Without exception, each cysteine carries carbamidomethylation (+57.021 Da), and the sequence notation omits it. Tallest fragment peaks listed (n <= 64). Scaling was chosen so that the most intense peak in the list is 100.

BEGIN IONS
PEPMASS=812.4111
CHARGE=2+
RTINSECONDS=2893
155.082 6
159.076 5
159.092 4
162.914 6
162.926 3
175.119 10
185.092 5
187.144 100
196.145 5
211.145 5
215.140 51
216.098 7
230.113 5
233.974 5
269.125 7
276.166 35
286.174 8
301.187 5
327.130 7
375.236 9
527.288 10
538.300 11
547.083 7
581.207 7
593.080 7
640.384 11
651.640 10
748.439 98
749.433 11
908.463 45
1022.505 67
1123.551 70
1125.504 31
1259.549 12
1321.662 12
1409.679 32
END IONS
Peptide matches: {"TIASQTNCPLYVTR": "99%"}
Modifications: only the fixed ones
Formula: C69H114N20O23S
Monoisotopic mass: 1622.8086 Da
Explained intensity: 76%
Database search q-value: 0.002
Measured neutral mass: 1622.808 Da
Cleavage: one end was not made by the enzyme
Order not fixed by the main ion series: T1-I2, S4-Q5, P9-L10
Annotated peaks: 187.144 = a_2 | 748.439 = y_6 | 1123.551 = y_9 | 1022.505 = y_8 | 215.140 = b_2 | 908.463 = y_7 | 276.166 = y_2 | 1409.679 = y_12 | 538.300 = y_4 | 175.119 = y_1 | 375.236 = y_3 | 286.174 = b_3 | 216.098 = int. SQ | 230.113 = int. QT | 211.145 = int. PL | 159.076 = int. AS

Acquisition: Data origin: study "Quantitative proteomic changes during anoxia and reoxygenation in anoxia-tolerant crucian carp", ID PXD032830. The study asks how the proteome of the anoxia-tolerant crucian carp responds to anoxia and reoxygenation. Brain, heart and liver from fish kept in normoxia, five days of anoxia, or five days of anoxia plus one day of reoxygenation (six fish per group) were analysed by label-free proteomics. Sample details: organism: Carassius carassius. Protease for the digest: trypsin. Tandem mass spectra were obtained on Q Exactive.